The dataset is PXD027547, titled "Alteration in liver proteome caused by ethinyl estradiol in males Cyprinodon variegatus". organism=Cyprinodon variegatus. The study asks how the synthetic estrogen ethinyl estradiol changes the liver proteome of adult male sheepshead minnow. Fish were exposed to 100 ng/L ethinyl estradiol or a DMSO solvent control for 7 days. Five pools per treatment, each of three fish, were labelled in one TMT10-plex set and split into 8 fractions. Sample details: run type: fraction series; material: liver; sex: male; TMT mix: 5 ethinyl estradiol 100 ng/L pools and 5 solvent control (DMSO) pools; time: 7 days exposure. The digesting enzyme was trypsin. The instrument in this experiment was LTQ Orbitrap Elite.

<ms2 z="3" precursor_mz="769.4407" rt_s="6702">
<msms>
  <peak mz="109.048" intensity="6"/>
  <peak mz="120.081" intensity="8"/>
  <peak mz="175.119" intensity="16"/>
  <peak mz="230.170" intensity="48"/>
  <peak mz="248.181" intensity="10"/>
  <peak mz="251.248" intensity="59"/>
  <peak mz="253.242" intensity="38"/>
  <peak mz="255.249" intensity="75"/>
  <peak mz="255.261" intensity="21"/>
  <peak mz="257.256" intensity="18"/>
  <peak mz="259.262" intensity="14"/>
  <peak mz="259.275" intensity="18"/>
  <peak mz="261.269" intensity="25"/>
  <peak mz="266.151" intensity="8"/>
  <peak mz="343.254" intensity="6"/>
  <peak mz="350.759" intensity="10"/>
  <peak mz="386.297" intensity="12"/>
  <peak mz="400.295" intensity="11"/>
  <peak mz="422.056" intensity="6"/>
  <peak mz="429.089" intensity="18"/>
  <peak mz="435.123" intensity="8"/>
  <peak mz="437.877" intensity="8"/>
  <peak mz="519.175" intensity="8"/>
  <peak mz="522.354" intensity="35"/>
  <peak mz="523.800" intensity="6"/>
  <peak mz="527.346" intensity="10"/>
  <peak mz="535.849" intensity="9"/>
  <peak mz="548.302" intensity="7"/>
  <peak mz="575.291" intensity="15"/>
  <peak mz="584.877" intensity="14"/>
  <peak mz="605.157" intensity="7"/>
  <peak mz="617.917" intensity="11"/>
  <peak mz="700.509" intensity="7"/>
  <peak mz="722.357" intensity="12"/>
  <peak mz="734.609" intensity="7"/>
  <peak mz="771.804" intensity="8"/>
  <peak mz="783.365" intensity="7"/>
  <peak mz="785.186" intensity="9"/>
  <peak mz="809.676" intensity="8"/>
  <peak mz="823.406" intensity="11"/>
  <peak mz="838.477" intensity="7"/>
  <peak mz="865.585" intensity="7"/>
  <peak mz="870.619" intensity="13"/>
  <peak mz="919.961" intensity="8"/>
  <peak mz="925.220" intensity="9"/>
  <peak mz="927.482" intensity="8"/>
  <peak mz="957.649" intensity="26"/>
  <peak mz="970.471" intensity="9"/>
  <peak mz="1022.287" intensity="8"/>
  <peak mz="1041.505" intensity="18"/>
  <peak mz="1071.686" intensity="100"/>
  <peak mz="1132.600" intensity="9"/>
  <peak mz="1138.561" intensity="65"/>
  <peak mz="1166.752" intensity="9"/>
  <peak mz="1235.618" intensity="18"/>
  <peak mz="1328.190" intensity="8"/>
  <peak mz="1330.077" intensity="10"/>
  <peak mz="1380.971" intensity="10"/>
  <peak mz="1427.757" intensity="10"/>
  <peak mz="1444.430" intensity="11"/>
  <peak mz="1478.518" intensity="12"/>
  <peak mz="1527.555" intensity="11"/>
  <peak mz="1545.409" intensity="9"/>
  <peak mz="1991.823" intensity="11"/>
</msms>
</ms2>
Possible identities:
1. (tmt)-LK(tmt)VASNPPAFTFGQTNR: 99%
Modified residues: a TMT 6/10/11-plex tag on the N-terminus and a TMT 6/10/11-plex tag on K2
Chemical formula: C99[13C]8H170N26[15N]2O28
Monoisotopic mass: 2305.2948 Da
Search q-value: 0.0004
From protein: Eukaryotic translation elongation factor 1 gamma (A0A3Q2GQB4)
Precursor neutral mass: 2305.300 Da
Annotation: 120.081 = Imm-F; 175.119 = y1; 230.170 = tag ion; 266.151 = internal-PPA; 343.254 = b1; 350.759 = b2(2+); 400.295 = b3(2+); 527.346 = b6-H2O(2+); 575.291 = y5; 584.877 = b7(2+); 700.509 = b2; 722.357 = y6; 823.406 = y7; 870.619 = b4; 957.649 = b5; 970.471 = y8; 1041.505 = y9; 1071.686 = b6; 1138.561 = y10; 1235.618 = y11